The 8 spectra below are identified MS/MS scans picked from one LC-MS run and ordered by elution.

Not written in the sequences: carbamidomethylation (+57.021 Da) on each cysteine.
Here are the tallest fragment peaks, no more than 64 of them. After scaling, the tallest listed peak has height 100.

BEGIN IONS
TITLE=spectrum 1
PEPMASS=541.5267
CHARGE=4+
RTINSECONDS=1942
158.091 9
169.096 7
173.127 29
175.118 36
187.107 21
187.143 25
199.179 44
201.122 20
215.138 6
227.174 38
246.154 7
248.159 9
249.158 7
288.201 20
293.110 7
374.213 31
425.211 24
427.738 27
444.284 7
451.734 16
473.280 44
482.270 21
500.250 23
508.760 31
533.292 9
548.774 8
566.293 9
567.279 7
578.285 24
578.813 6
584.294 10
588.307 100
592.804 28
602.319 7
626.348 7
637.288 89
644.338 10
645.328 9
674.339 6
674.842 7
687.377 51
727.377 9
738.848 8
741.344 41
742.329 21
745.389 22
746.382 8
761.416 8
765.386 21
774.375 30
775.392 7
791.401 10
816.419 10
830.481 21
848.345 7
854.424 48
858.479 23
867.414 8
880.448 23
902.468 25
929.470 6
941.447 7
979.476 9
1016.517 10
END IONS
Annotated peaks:
mz,ion
158.091,y1-NH3
169.096,internal PA
175.118,y1
246.154,y2
293.110,internal YE
374.213,y3
451.734,b7++
473.280,y4
482.270,b4
500.250,b8-NH3++
508.760,b8++
548.774,b9-NH3++
584.294,b10-NH3++
588.307,y5
592.804,b10++
645.328,b5
674.339,b11++
674.842,b11++ iso1
687.377,y6
738.848,b12++
746.382,a6
774.375,b6
816.419,y7
902.468,b7
979.476,y8
1016.517,b8
Candidates, best first:
* RPLDYEKNPAYEVDVQAR 99%
Organism: Homo sapiens; Order not shown by the fragments: R1-D4, P9-A10

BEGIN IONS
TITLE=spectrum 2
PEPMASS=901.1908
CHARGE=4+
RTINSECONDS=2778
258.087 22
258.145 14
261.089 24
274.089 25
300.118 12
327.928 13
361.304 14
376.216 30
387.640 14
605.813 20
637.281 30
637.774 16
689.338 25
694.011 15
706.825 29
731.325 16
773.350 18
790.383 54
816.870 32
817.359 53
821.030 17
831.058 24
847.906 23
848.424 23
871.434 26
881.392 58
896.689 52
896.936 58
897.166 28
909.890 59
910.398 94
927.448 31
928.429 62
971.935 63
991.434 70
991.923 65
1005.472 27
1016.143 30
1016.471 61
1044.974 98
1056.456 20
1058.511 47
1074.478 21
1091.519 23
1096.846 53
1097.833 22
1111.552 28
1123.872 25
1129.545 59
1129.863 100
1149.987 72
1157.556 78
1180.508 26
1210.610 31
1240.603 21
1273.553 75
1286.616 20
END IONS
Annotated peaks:
mz,ion
258.145,y2-NH3
376.216,y3
689.338,y11++
773.350,y6-NH3
790.383,y6
847.906,y14++
896.689,prec-NH3++++
896.936,prec-NH3++++ iso1
927.448,y7
1044.974,y17++
1111.552,y9
1129.545,y28+++
1240.603,y10
Candidates, best first:
* LTVDKSRWQQGNVFSCSVMHEALHNHYTQK with an M+1 precursor 85%
Order not shown by the fragments: L1-T2, V3-V13, F14-C16, S17-M19, A22-L23, N25-Y27, T28-K30

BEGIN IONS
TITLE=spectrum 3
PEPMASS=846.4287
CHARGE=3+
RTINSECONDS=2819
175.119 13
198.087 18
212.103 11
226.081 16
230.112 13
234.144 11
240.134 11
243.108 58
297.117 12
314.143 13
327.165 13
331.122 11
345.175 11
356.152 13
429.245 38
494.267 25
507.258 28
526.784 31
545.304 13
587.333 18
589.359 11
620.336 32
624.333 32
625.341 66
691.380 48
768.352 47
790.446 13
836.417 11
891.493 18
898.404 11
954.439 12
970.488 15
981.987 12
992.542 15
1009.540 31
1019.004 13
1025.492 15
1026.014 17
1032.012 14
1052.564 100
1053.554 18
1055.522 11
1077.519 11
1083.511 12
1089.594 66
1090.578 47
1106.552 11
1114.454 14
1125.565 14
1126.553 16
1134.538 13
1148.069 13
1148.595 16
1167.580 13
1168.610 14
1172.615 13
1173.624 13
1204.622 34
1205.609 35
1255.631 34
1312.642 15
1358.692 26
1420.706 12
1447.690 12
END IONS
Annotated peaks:
mz,ion
226.081,b2-NH3
234.144,y2
243.108,b2
297.117,b3-NH3
314.143,b3
331.122,internal SQD
507.258,y4
545.304,y10++
620.336,y5
691.380,y6
790.446,y7
891.493,y8
970.488,b9
992.542,y9
1089.594,y10
1204.622,y11
1447.690,b13
Candidates, best first:
* NQAEAQKVTFSQDPTTVALCISK with an M+1 precursor 85%
Organism: Homo sapiens; Order not shown by the fragments: N1-Q2, E4-T9, F10-Q12, C20-I21, S22-K23

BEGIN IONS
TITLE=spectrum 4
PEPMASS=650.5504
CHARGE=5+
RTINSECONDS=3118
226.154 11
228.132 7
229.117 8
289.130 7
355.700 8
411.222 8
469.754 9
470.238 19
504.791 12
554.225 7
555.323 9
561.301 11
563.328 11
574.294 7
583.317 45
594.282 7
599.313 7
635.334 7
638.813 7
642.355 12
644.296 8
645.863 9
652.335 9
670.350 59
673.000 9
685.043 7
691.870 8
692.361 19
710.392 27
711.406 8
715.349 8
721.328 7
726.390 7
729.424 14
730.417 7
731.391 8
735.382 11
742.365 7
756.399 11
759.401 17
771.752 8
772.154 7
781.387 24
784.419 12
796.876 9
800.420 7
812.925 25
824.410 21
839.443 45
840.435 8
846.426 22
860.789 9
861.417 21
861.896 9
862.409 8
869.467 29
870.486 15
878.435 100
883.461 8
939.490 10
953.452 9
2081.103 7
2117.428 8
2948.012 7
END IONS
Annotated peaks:
mz,ion
226.154,internal PK
228.132,internal NL
229.117,internal VE
289.130,internal CK
355.700,y5++
411.222,y6-H2O++
469.754,y7++
470.238,b4
504.791,b9++
555.323,b10++
563.328,y4
583.317,b5
599.313,y10++
635.334,b11++
642.355,a6
652.335,b6-H2O
670.350,b6
691.870,b12++
692.361,y11++
710.392,y5
756.399,y12++
812.925,b14++
839.443,y6
869.467,b15++
Candidates, best first:
* REPSLSPKLTCLQNLKWSTAVEFCKKK 99%
Organism: Homo sapiens; Order not shown by the fragments: R1-S4, P7-L9, Q13-N14, S18-A20, C24-K27

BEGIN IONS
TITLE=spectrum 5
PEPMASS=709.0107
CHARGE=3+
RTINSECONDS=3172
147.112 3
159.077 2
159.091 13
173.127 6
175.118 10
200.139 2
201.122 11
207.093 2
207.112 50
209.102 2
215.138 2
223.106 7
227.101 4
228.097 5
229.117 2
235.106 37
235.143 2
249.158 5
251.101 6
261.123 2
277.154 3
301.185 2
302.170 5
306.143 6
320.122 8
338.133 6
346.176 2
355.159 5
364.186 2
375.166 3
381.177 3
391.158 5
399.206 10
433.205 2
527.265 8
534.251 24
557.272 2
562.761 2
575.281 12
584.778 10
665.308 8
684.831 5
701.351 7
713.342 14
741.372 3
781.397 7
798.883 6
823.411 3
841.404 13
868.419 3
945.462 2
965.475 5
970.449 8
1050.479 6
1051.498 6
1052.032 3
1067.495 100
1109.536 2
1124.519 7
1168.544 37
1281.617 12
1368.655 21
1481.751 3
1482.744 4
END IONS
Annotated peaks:
mz,ion
159.091,imm(W)
175.118,y1
207.112,a2
235.106,b2
302.170,internal SLT
306.143,b3
320.122,internal SSY-H2O
338.133,internal SSY
346.176,internal SYL-H2O
364.186,internal SYL
375.166,b4-H2O
399.206,y3
823.411,y13++
1051.498,y8-NH3
1482.744,y12
Candidates, best first:
* YAASSYLSLTPEQ[Deamidated]WKSHR 85%
Order not shown by the fragments: Y1-A2, L7-K15, S16-H17

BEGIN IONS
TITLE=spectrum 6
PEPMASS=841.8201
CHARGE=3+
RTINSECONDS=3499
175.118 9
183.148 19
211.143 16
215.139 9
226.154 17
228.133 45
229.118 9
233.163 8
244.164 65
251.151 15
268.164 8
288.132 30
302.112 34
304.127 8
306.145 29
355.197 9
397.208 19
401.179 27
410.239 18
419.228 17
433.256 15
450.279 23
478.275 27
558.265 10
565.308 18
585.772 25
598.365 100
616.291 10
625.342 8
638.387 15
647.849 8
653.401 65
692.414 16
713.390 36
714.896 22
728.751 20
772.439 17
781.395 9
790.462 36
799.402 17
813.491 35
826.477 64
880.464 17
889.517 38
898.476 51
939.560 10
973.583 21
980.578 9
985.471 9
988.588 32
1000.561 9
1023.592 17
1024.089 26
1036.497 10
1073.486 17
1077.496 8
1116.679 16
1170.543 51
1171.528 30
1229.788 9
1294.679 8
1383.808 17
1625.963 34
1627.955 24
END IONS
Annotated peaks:
mz,ion
226.154,y2-H2O
228.133,b2
244.164,y2
268.164,internal PLG
355.197,y3-NH3
397.208,internal PLGE
410.239,internal PLAQ
433.256,internal VVHP
450.279,a4
478.275,b4
565.308,b5
638.387,internal PLGELK
647.849,b12++
653.401,y6
781.395,b7-H2O
790.462,y7
799.402,b7
813.491,y15++
880.464,b8-H2O
889.517,y8
898.476,b8
988.588,y9
1023.592,y19++
1024.089,y19++ iso1
1116.679,y10
1229.788,y11
1294.679,b12
1625.963,y15
Candidates, best first:
* INLHSSFVPLGELKVVHPLAQPK 99%
Organism: Homo sapiens; Order not shown by the fragments: I1-N2, L3-H4, S6-F7, P9-E12, P18-Q21, P22-K23

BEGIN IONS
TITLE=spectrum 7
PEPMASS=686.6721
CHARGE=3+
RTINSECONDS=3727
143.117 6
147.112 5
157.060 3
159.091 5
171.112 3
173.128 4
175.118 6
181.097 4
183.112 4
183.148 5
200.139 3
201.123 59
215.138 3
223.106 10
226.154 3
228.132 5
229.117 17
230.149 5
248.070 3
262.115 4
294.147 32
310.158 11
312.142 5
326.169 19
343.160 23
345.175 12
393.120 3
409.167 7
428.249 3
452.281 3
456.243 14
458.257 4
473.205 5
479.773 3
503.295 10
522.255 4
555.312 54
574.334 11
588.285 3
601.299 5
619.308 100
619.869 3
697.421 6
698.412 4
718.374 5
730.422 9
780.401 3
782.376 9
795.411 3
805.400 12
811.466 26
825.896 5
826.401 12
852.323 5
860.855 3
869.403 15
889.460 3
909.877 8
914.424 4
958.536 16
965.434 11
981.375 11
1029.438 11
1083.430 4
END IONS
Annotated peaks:
mz,ion
147.112,y1
200.139,internal LN-CO
201.123,a2
228.132,internal LN
229.117,b2
230.149,y2-CH4SO
248.070,internal CS
262.115,internal NF
294.147,y2
310.158,y5++
326.169,internal PLD
343.160,b3
345.175,y3-CH4SO
409.167,y3
428.249,a4
456.243,b4
458.257,y4-CH4SO
473.205,internal PLDM[Oxidation]
479.773,b8++
503.295,internal KINF
522.255,y4
555.312,y5-CH4SO
601.299,y5-H2O
619.308,y5
697.421,b6
718.374,y6-CH4SO
782.376,y6
805.400,y7-CH4SO
811.466,b7
869.403,y7
958.536,b8
965.434,y8-CH4SO
1029.438,y8
1083.430,y9-NH3
Candidates, best first:
* DLNIKINFACSYPLDM[Oxidation]K 99%
Organism: Homo sapiens; Order not shown by the fragments: D1-L2, K5-I6

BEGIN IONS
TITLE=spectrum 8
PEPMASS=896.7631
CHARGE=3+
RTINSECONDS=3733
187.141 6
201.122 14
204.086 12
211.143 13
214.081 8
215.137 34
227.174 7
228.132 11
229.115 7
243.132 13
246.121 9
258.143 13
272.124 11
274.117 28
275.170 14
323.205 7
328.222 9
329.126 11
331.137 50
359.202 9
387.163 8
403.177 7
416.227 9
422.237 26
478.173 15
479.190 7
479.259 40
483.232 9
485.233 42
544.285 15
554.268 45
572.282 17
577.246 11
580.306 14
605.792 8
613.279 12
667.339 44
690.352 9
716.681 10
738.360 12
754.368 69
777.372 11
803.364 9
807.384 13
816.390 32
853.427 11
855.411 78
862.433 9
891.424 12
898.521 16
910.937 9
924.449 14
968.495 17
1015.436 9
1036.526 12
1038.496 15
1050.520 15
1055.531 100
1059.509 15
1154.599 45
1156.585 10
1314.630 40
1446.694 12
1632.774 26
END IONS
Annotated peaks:
mz,ion
201.122,internal SL
215.137,internal LT
228.132,internal GIG
246.121,a2
258.143,y2-NH3
272.124,internal PSS
274.117,b2
275.170,y2
331.137,b3
422.237,y3
478.173,internal PGYC
479.259,y4
483.232,b5-H2O
485.233,internal PSSVN
544.285,a6
554.268,b6-H2O
572.282,b6
580.306,y5
667.339,y6
754.368,y7
807.384,y15-H2O++
816.390,y15++
855.411,y8
924.449,b10-H2O
968.495,y9
1038.496,b11-H2O
1055.531,y10
1154.599,y11
1314.630,y12
Candidates, best first:
* SWGIGAPSSVNPGYCVSLTSSTGFQK with an M+1 precursor 90%
Organism: Homo sapiens; Order not shown by the fragments: S1-W2, I4-A6, P7-N11, P12-Y14, Q25-K26

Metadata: The sample comes from Homo sapiens. Recorded for this sample: material: urine; method: MStern blot, Q Exactive, 75 min gradient, DDA. The enzyme used for digestion was trypsin. Peptides were fragmented with HCD.